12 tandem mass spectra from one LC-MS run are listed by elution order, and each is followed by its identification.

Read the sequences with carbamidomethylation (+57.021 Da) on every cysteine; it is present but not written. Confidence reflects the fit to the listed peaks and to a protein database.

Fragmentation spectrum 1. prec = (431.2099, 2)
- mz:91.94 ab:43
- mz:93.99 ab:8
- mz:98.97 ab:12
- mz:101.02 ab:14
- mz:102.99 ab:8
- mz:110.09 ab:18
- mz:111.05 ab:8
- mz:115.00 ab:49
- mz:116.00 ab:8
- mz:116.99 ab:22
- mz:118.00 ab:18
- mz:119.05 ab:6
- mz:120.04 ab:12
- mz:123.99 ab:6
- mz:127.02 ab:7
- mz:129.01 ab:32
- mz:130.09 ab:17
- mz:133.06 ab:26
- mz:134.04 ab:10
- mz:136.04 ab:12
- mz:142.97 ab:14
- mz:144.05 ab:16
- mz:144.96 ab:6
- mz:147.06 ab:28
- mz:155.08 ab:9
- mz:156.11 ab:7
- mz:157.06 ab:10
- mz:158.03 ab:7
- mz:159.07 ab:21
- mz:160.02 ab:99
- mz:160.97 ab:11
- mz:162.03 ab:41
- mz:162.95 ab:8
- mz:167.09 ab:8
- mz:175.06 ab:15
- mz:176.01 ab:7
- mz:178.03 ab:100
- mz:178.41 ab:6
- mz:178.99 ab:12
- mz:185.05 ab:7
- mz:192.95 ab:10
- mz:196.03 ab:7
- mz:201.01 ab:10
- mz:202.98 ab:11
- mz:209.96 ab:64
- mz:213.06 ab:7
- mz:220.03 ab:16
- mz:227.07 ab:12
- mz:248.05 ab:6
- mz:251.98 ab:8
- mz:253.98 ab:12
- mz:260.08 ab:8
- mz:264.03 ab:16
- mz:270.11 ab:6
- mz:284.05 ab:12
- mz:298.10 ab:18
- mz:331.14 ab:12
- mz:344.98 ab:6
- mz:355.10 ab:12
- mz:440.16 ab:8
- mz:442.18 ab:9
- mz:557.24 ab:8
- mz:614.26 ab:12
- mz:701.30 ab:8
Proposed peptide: CSGPEALK
How sure: 90%
What each peak is: 147.06 = y1, 260.08 = y2, 331.14 = y3, 557.24 = y5, 614.26 = y6, 701.30 = y7, 248.05 = b2, 129.01 = y1-H2O, 133.06 = a1, 220.03 = a2

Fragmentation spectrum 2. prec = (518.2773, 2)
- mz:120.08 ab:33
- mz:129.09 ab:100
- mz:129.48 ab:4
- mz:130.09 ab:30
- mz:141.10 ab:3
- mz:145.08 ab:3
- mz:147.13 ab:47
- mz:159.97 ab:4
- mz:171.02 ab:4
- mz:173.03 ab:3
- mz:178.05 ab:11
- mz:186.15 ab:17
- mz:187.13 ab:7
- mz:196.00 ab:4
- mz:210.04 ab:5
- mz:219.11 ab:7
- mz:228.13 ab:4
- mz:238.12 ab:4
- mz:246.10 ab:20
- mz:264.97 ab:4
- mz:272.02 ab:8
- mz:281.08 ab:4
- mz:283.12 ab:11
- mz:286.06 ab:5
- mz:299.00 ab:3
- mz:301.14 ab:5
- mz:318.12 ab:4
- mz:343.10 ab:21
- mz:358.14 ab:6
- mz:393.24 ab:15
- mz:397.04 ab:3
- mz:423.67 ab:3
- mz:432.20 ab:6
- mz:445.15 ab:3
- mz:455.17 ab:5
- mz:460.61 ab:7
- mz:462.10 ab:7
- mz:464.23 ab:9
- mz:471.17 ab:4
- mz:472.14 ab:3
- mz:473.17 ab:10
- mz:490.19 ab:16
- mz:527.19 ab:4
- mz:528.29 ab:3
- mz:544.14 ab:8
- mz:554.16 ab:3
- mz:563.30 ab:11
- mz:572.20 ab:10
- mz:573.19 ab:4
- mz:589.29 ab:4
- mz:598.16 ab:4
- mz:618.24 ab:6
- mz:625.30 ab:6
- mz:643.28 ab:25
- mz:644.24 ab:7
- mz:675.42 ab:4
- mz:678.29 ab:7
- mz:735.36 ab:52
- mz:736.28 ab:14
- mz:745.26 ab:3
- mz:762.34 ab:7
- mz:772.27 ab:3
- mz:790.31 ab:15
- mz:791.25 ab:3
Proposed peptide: DGKGDVAFVK
How sure: 99%
What each peak is: 147.13 = y1, 246.10 = y2, 393.24 = y3, 464.23 = y4, 563.30 = y5, 678.29 = y6, 735.36 = y7, 173.03 = b2, 301.14 = b3, 358.14 = b4, 473.17 = b5, 572.20 = b6, 643.28 = b7, 790.31 = b8, 129.09 = y1-H2O, 228.13 = y2-H2O, 283.12 = b3-H2O, 455.17 = b5-H2O, 554.16 = b6-H2O, 625.30 = b7-H2O, 772.27 = b8-H2O, 145.08 = a2, 762.34 = a8, 120.08 = imm. F, 573.19 = b6 M+1, 644.24 = b7 M+1, 736.28 = y7 M+1, 791.25 = b8 M+1

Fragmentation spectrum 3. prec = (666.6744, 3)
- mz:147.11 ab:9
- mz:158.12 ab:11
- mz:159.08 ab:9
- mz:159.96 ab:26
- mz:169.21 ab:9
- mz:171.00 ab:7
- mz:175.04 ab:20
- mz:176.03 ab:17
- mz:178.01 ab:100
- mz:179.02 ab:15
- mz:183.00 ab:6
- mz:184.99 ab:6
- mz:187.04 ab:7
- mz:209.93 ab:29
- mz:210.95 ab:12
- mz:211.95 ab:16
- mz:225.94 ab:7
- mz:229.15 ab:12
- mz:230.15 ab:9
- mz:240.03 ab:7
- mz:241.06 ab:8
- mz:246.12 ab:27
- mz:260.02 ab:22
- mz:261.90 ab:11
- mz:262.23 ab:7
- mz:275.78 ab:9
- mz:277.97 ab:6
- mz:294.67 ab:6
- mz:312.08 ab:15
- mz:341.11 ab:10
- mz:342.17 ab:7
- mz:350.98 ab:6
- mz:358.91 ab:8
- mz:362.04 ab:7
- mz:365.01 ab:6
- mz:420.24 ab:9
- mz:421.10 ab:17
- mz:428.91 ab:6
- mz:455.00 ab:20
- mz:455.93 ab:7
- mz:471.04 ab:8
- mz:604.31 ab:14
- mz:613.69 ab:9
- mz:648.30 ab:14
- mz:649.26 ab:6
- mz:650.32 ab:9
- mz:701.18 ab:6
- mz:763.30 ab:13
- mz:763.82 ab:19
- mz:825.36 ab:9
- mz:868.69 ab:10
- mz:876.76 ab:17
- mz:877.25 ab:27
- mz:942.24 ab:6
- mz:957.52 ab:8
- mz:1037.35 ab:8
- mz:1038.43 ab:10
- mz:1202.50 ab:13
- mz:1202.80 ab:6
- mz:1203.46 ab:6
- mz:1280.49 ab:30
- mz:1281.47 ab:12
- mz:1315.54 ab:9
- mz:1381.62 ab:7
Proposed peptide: KENTPLLNCARPDQDVK
How sure: 99%
What each peak is: 147.11 = y1, 246.12 = y2, 604.31 = y5, 701.18 = y6, 1202.50 = y10, 1315.54 = y11, 763.82 = y13 2+, 877.25 = b15 2+, 229.15 = y2-NH3, 240.03 = b2-H2O, 241.06 = b2-NH3, 178.01 = b3-H2O 2+

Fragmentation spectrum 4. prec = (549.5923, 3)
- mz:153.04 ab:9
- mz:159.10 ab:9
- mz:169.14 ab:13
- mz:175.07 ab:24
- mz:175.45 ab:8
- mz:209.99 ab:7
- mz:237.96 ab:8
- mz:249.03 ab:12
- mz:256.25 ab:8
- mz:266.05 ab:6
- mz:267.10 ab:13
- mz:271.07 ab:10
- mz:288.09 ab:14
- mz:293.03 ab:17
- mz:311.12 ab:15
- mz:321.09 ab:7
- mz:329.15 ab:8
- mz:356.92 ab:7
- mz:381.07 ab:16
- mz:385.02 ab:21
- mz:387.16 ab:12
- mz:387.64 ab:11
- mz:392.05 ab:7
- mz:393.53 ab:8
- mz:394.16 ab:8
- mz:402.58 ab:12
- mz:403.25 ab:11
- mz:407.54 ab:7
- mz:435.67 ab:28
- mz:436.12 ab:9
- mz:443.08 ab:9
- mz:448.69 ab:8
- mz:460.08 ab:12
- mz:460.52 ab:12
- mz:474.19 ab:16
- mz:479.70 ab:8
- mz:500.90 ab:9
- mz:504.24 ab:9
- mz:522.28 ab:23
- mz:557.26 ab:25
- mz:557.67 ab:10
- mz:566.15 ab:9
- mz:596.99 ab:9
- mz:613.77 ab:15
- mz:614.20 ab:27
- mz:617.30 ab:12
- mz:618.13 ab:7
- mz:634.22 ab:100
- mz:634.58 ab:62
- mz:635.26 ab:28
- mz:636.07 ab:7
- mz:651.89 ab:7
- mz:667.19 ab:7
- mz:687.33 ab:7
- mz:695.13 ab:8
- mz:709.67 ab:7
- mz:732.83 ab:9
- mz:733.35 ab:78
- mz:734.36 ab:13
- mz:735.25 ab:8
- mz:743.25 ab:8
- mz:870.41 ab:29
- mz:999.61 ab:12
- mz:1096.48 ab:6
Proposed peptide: EGSM[Oxidation]LNEHVCSVIR
How sure: 99%
What each peak is: 175.07 = y1, 288.09 = y2, 387.16 = y3, 474.19 = y4, 634.22 = y5, 733.35 = y6, 870.41 = y7, 435.67 = y7 2+, 999.61 = y8, 557.26 = y9 2+, 614.20 = y10 2+, 687.33 = y11 2+, 271.07 = y2-NH3, 617.30 = y5-NH3, 1096.48 = y9-NH3, 448.69 = b8-H2O 2+, 159.10 = a2, 734.36 = y6 M+1

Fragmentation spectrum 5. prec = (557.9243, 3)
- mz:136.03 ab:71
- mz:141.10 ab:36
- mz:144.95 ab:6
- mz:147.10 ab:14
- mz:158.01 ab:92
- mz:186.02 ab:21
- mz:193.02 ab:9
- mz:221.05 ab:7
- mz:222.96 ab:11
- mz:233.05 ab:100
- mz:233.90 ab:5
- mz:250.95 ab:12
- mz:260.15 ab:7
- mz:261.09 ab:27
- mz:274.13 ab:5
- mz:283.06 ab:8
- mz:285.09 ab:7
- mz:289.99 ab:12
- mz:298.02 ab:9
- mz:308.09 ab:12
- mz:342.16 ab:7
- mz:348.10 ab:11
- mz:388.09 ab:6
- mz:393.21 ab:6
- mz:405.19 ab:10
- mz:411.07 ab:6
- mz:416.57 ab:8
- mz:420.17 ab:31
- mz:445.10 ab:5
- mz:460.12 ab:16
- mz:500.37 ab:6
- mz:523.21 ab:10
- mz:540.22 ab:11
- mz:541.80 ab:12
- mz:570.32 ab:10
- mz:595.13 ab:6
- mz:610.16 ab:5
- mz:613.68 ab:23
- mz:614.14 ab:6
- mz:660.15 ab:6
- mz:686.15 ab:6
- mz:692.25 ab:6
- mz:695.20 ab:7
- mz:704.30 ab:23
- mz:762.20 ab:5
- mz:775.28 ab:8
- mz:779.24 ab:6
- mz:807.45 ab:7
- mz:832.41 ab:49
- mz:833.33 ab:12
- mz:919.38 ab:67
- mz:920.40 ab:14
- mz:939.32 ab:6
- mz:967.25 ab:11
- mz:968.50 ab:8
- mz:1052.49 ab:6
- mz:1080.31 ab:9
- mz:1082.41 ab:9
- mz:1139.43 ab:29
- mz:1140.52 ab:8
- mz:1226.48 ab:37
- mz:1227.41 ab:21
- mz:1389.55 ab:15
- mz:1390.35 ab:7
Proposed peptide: NAPYSGYSGAFHCLK
How sure: 99%
What each peak is: 147.10 = y1, 260.15 = y2, 420.17 = y3, 704.30 = y5, 775.28 = y6, 388.09 = y6 2+, 832.41 = y7, 416.57 = y7 2+, 919.38 = y8, 460.12 = y8 2+, 1082.41 = y9, 541.80 = y9 2+, 1139.43 = y10, 570.32 = y10 2+, 1226.48 = y11, 613.68 = y11 2+, 1389.55 = y12, 695.20 = y12 2+, 779.24 = y14 2+, 186.02 = b2, 283.06 = b3, 968.50 = b10, 540.22 = y4-NH3, 158.01 = a2, 136.03 = imm. Y, 833.33 = y7 M+1, 920.40 = y8 M+1, 1140.52 = y10 M+1, 1227.41 = y11 M+1, 1390.35 = y12 M+1

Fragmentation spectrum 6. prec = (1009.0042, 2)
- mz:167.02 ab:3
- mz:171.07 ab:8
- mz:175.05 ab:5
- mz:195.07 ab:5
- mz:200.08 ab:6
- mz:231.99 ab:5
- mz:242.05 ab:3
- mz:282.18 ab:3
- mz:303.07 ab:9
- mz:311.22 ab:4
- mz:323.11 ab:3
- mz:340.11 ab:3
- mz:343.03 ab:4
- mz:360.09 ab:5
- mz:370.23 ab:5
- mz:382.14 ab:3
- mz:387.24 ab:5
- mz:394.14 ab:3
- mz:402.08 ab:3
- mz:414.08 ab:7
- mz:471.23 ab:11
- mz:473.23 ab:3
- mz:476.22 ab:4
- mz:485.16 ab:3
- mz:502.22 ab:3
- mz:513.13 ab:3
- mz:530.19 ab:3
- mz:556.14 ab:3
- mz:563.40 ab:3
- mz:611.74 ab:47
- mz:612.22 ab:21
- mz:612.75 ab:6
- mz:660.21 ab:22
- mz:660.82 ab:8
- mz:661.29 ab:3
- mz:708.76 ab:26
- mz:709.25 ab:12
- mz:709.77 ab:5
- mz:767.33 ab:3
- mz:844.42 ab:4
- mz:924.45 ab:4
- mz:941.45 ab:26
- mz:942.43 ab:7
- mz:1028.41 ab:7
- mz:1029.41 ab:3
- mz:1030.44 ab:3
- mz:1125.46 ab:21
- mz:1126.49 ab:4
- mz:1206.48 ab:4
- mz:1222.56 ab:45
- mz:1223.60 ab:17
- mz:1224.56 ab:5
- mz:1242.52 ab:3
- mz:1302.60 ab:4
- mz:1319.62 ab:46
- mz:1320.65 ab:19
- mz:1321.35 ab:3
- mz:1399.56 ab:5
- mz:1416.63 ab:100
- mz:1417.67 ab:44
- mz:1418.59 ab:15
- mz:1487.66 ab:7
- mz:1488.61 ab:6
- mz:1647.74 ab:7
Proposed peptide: AVAQCAPPPPSPPCAELVR
How sure: 99%
What each peak is: 175.05 = y1, 387.24 = y3, 844.42 = y7, 941.45 = y8, 1028.41 = y9, 1125.46 = y10, 563.40 = y10 2+, 1222.56 = y11, 611.74 = y11 2+, 1319.62 = y12, 660.21 = y12 2+, 1416.63 = y13, 708.76 = y13 2+, 1487.66 = y14, 1647.74 = y15, 171.07 = b2, 242.05 = b3, 530.19 = b5, 924.45 = y8-NH3, 1302.60 = y12-NH3, 1399.56 = y13-NH3, 513.13 = b5-NH3, 502.22 = a5, 767.33 = a8, 1242.52 = a13, 942.43 = y8 M+1, 1029.41 = y9 M+1, 1126.49 = y10 M+1, 1223.60 = y11 M+1, 1320.65 = y12 M+1, 1417.67 = y13 M+1, 1488.61 = y14 M+1

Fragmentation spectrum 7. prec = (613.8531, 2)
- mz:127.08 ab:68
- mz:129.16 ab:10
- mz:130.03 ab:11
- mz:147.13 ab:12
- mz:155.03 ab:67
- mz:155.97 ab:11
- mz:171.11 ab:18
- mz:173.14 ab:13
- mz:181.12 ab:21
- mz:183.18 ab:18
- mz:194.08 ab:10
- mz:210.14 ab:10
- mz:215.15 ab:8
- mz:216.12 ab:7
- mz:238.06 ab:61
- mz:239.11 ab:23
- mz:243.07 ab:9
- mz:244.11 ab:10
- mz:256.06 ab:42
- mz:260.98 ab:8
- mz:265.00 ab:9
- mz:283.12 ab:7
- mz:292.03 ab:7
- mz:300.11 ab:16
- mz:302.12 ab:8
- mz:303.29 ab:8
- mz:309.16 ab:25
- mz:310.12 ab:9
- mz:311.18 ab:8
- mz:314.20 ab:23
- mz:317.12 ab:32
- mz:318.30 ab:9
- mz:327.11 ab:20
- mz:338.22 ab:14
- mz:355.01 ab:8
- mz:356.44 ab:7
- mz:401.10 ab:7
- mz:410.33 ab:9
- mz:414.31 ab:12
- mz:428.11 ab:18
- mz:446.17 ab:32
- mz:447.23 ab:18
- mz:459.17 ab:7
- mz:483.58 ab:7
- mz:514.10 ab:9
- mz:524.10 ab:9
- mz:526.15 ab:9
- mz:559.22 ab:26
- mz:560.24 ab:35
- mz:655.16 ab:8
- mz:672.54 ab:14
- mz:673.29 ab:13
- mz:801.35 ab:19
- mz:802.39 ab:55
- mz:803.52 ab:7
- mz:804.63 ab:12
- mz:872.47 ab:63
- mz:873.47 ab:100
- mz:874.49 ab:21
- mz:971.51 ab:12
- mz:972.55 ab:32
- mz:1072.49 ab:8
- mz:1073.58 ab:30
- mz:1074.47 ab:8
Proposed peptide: GPTVAEILEGLK
How sure: 99%
What each peak is: 147.13 = y1, 317.12 = y3, 446.17 = y4, 559.22 = y5, 801.35 = y7, 401.10 = y7 2+, 872.47 = y8, 971.51 = y9, 1072.49 = y10, 155.03 = b2, 256.06 = b3, 355.01 = b4, 130.03 = y1-NH3, 243.07 = y2-NH3, 300.11 = y3-NH3, 238.06 = b3-H2O, 127.08 = a2, 327.11 = a4

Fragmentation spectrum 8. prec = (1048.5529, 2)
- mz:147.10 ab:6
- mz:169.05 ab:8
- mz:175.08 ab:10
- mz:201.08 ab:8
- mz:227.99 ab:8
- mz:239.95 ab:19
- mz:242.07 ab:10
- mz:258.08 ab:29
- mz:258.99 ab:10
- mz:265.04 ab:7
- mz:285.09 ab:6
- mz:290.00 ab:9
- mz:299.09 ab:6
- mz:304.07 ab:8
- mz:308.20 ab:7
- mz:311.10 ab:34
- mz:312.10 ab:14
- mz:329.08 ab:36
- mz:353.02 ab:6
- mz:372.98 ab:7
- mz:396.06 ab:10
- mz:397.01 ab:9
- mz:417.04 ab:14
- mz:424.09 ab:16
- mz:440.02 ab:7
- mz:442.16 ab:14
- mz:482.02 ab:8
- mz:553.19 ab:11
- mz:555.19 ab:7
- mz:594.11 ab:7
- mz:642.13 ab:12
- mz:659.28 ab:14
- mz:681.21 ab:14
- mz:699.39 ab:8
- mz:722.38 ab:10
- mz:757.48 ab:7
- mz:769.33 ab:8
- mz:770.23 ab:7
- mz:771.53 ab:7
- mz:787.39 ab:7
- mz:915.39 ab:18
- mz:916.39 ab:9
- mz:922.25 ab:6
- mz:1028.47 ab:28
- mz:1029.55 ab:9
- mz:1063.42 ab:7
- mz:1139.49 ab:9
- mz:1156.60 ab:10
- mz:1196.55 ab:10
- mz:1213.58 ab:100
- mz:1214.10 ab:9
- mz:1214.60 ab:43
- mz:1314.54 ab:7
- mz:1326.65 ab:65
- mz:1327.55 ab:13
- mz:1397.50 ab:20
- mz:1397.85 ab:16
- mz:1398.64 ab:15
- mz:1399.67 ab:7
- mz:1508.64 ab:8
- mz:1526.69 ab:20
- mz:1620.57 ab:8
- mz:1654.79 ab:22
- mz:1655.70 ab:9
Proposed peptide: EQALQEALGQLQQLELER
How sure: 99%
What each peak is: 175.08 = y1, 304.07 = y2, 417.04 = y3, 659.28 = y5, 787.39 = y6, 915.39 = y7, 1028.47 = y8, 1156.60 = y9, 1213.58 = y10, 1326.65 = y11, 1397.85 = y12, 1526.69 = y13, 1654.79 = y14, 258.08 = b2, 329.08 = b3, 442.16 = b4, 769.33 = y6-H2O, 1139.49 = y9-NH3, 1196.55 = y10-NH3, 1508.64 = y13-H2O, 239.95 = b2-H2O, 311.10 = b3-H2O, 424.09 = b4-H2O, 553.19 = b5-NH3, 681.21 = b6-H2O, 922.25 = b9-H2O, 699.39 = b6 or y12 2+, 916.39 = y7 M+1, 1029.55 = y8 M+1, 1327.55 = y11 M+1, 1655.70 = y14 M+1

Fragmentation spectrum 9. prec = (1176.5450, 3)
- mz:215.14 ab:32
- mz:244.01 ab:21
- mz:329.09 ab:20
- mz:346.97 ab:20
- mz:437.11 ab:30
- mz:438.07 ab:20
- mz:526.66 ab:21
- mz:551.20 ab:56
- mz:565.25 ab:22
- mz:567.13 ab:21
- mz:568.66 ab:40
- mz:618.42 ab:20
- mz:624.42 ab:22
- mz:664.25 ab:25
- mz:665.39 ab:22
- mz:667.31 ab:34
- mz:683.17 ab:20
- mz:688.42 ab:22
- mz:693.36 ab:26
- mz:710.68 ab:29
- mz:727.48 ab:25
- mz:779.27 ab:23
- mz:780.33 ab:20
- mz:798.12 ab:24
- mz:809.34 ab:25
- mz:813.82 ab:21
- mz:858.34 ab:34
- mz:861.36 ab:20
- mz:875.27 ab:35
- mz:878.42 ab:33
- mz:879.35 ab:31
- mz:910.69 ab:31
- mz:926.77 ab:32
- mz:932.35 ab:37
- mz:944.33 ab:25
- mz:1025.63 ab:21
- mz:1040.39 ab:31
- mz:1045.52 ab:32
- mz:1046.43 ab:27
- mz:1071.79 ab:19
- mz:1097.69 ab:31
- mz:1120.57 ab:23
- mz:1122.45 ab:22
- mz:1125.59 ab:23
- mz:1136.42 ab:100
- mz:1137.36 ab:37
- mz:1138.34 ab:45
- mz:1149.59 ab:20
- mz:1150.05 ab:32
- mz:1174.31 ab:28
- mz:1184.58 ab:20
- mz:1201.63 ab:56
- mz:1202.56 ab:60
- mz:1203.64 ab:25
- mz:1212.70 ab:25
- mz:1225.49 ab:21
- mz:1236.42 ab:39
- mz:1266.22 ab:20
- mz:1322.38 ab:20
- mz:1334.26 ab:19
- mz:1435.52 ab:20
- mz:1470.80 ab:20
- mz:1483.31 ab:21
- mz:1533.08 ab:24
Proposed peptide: ELPDPQESIQRAAASFFSASCVPCADQSSFPK
How sure: 90%
What each peak is: 244.01 = y2, 565.25 = y5, 693.36 = y6, 1136.42 = y10, 568.66 = y10 2+, 618.42 = y11 2+, 809.34 = b7, 683.17 = b12 2+, 1435.52 = b13, 861.36 = y8-H2O, 437.11 = b4-H2O, 1120.57 = b10-NH3, 215.14 = a2, 878.42 = y24 3+ or b8-H2O, 944.33 = b17 2+ or y26-H2O 3+, 1137.36 = y10 M+1

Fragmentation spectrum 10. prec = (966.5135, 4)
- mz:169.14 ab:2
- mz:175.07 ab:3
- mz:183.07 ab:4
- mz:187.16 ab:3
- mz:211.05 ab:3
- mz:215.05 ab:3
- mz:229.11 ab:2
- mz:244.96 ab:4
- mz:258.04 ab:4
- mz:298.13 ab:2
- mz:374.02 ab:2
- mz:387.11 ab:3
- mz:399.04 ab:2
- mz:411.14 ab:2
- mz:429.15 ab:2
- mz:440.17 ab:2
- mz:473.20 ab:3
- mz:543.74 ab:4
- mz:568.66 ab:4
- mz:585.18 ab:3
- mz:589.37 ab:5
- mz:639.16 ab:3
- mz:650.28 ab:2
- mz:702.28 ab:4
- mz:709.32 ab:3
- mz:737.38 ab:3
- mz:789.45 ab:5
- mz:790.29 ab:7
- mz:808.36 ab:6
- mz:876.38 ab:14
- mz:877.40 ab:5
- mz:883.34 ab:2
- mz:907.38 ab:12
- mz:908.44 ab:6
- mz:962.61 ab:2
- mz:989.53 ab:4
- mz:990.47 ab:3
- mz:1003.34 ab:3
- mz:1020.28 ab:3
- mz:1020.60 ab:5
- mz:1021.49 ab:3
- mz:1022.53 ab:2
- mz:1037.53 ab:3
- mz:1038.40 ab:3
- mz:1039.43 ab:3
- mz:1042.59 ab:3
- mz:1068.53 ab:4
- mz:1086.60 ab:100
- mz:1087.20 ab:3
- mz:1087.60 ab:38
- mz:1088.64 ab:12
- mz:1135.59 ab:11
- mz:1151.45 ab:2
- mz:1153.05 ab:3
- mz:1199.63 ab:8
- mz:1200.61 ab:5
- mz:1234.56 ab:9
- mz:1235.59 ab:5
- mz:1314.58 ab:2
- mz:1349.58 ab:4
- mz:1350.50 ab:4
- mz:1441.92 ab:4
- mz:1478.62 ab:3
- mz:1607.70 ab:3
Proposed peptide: VSQVVHSAVLDVDEEGTEGAAATGVEIIPLSSLTTIVR
How sure: 99%
What each peak is: 175.07 = y1, 387.11 = y3, 589.37 = y5, 789.45 = y7, 876.38 = y8, 989.53 = y9, 1086.60 = y10, 543.74 = y10 2+, 1199.63 = y11, 1441.92 = y13, 187.16 = b2, 650.28 = b6, 737.38 = b7, 808.36 = b8, 907.38 = b9, 1020.60 = b10, 1135.59 = b11, 1234.56 = b12, 1349.58 = b13, 1607.70 = b15, 883.34 = b17 2+, 1068.53 = y10-H2O, 298.13 = b3-NH3, 709.32 = a7, 877.40 = y8 M+1, 908.44 = b9 M+1, 990.47 = y9 M+1, 1021.49 = b10 M+1, 1200.61 = y11 M+1, 1235.59 = b12 M+1, 1350.50 = b13 M+1

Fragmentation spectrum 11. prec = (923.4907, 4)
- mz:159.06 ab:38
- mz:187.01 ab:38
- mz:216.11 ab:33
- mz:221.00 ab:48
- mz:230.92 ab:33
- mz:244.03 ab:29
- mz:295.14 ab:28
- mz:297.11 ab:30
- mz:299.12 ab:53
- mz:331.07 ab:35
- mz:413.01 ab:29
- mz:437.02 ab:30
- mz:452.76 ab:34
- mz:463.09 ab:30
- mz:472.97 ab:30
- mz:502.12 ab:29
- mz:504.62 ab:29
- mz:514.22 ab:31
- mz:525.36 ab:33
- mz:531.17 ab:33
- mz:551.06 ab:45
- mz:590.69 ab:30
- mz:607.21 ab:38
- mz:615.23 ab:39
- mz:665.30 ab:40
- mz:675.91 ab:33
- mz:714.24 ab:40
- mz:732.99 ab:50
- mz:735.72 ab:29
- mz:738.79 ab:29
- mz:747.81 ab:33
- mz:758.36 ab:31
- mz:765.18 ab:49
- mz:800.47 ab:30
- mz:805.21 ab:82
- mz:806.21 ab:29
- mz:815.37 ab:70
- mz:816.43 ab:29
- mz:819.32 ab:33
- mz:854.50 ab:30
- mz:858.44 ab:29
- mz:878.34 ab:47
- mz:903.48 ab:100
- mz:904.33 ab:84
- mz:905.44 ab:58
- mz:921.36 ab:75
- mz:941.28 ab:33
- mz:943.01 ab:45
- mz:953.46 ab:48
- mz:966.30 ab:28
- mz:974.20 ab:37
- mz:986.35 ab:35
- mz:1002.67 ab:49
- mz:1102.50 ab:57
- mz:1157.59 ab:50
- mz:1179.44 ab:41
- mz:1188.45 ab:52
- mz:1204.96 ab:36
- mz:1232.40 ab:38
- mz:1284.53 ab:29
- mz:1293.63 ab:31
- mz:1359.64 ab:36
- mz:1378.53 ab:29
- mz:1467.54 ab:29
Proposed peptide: HYVSCSAVNTLPPIIFTINGVNYQVPAQAYILK
How sure: 90%
What each peak is: 607.21 = y5, 903.48 = y8, 1002.67 = y9, 502.12 = y9 2+, 1293.63 = y11, 244.03 = b4 2+, 805.21 = b7, 1232.40 = b11, 665.30 = b12 2+, 806.21 = b7 M+1

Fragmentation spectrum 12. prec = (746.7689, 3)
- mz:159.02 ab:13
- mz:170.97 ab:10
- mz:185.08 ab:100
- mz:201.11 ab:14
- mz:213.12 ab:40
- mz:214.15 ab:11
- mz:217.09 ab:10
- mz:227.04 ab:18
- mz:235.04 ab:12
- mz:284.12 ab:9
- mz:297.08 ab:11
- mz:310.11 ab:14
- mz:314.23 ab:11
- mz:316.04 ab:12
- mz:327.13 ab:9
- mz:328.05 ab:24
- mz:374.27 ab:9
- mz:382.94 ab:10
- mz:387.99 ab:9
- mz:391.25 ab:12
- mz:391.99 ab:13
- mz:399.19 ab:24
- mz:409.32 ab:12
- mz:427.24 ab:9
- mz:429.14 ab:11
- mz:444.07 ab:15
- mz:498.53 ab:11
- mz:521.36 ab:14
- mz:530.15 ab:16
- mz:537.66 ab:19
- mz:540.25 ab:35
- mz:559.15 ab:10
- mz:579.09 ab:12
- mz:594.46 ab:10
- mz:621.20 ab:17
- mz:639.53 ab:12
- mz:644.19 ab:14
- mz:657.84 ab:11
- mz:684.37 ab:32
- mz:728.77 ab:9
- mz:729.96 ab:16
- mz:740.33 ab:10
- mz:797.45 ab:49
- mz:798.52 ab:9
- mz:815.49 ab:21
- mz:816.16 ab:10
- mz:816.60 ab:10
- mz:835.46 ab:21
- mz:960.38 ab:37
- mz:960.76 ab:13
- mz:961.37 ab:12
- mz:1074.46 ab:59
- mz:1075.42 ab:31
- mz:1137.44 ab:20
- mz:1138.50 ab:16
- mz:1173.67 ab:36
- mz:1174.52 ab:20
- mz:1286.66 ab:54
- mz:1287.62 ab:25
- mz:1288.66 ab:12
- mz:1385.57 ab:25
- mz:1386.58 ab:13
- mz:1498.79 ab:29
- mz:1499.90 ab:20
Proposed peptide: VLTPETVLVLVNYIYFKAR
How sure: 99%
What each peak is: 374.27 = y3, 521.36 = y4, 684.37 = y5, 797.45 = y6, 399.19 = y6 2+, 960.38 = y7, 1074.46 = y8, 1173.67 = y9, 391.99 = y9 3+, 1286.66 = y10, 644.19 = y10 2+, 1498.79 = y12, 213.12 = b2, 314.23 = b3, 540.25 = b5, 740.33 = b7, 835.46 = b8-H2O, 185.08 = a2, 798.52 = y6 M+1, 1075.42 = y8 M+1, 1174.52 = y9 M+1, 1287.62 = y10 M+1, 1499.90 = y12 M+1

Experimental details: The protein sample was treated with trypsin for digestion. Fragmentation = HCD. Fragment tolerance: 0.5 m/z.